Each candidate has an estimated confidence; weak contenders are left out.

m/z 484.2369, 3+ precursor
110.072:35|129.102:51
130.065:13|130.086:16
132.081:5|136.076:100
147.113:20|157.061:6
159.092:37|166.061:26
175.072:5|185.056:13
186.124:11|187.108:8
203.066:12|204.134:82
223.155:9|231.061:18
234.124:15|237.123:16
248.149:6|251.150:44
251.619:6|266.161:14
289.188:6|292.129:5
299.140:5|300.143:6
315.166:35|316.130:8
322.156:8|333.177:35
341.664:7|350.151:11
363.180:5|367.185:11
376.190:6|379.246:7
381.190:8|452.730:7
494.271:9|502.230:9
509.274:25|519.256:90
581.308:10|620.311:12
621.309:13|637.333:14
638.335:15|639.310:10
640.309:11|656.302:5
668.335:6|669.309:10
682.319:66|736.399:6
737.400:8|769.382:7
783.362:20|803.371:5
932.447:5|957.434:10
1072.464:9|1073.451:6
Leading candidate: IHKN[Deamidated]SSTYWEGK (firm, 99%)
Elemental formula: C65H95N17O21
Calculated mass: 1449.6888 Da
Intensity explained: 75%
Cleavages seen: 11 of 11
Protein's organism: Homo sapiens
Assignments: 136.076 is imm(Y), 519.256 is y(4), 204.134 is y(2), 682.319 is y(5), 129.102 is y(1)-H2O, 251.150 is b(2), 159.092 is imm(W), 110.072 is imm(H), 333.177 is y(3), 315.166 is y(3)-H2O, 783.362 is y(6), 147.113 is y(1), 130.086 is y(1)-NH3, 266.161 is internal-HK, 185.056 is internal-N[Deamidated]S-H2O, 203.066 is internal-N[Deamidated]S, 186.124 is y(2)-H2O, 350.151 is internal-YW, 957.434 is y(8), 581.308 is b(5), 669.309 is y(11)++, 223.155 is a(2), 494.271 is b(4), 502.230 is y(4)-NH3, 1072.464 is y(9), 316.130 is internal-WE, 322.156 is internal-YW-CO, 187.108 is y(2)-NH3, 381.190 is internal-HKN[Deamidated], 341.664 is y(5)++, 769.382 is b(7), 379.246 is b(3), 251.619 is y(4)-NH3++, 668.335 is b(6), 376.190 is b(7)-H2O++, 157.061 is internal-SS-H2O, 932.447 is b(8), 175.072 is internal-SS

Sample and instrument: The sample originates from Homo sapiens. Sample details: strain: MCF7; material: cell line. For digestion, trypsin was used. Frag. method: HCD.